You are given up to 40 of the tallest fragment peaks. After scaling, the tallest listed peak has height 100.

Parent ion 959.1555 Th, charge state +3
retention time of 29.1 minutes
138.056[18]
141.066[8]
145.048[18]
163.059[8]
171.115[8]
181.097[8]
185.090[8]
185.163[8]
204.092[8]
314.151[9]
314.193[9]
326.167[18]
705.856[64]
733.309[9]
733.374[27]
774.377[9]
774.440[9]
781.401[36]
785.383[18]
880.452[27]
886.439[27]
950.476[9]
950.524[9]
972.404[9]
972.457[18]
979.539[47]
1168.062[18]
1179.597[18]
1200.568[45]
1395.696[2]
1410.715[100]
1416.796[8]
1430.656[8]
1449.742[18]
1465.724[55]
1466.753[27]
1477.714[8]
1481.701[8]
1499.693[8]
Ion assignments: y(10) 972.457 | y(12) 1200.568 | y(14) 1410.715 | y(14)²⁺ 705.856 | b(7) 781.401 | b(9) 979.539 | b(14) 1465.724 | b(14)²⁺ 733.374 | int. PID 326.167
Top candidate: RPELPGMVVSVDNAPIDLSTGSTSAFSK
P(correct): 60%

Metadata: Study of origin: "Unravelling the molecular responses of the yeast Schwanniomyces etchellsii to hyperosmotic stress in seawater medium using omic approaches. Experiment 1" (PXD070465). Sample conditions: organism: Schwanniomyces etchellsii; strain: CECT 11406; material: yeast cells. The protease used was trypsin. Acquisition instrument: TripleTOF 6600+.